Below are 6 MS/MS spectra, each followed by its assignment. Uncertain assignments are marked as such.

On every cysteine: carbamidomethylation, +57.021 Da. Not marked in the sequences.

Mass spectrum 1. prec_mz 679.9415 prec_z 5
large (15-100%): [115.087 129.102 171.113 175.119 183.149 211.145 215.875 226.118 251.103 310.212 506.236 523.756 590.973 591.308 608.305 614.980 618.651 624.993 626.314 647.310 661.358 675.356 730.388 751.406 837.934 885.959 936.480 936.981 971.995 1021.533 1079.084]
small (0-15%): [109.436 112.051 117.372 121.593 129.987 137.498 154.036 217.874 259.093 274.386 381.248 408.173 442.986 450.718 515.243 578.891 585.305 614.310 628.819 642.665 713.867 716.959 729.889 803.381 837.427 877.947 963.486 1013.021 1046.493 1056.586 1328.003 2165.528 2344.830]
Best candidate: no confident match

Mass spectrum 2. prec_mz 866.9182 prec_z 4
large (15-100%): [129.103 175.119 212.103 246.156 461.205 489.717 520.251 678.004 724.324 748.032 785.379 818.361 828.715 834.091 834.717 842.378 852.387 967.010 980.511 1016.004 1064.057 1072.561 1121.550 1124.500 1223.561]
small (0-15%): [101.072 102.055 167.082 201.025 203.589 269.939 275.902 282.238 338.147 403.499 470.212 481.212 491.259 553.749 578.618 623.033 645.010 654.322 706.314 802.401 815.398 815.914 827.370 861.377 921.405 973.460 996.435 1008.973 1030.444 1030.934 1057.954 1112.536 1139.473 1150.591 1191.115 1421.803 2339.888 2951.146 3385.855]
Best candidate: not identified

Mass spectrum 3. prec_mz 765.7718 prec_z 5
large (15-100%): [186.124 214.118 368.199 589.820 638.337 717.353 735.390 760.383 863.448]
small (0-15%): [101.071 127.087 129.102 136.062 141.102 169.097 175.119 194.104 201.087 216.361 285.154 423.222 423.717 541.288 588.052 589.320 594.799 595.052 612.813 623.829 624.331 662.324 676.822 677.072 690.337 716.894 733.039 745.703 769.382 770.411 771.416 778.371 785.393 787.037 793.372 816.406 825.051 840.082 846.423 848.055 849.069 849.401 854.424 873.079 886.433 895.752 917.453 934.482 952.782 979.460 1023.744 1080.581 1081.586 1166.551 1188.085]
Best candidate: no reliable match

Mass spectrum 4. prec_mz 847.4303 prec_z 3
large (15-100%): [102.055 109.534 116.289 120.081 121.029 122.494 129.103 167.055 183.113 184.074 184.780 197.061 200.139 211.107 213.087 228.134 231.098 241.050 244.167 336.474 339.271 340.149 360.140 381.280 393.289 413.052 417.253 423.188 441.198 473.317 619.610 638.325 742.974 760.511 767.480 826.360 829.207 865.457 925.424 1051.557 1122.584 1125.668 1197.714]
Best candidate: no confident match

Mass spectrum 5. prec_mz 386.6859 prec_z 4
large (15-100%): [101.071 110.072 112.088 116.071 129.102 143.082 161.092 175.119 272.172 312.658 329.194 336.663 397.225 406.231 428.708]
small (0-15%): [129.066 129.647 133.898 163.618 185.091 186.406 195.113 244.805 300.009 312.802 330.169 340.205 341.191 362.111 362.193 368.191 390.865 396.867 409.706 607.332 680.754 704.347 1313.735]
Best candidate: unassigned

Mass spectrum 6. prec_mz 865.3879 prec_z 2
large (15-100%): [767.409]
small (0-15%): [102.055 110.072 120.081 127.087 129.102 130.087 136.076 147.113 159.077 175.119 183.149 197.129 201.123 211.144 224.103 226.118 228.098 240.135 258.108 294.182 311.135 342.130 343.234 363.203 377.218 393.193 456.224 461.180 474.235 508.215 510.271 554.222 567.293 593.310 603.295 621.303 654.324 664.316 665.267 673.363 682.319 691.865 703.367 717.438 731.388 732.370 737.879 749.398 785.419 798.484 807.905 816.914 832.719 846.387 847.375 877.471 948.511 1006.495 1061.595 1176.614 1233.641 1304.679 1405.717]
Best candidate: not identified

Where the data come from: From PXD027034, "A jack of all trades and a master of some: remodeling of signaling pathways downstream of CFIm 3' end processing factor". Sample origin: Homo sapiens. Instrument | Q Exactive HF.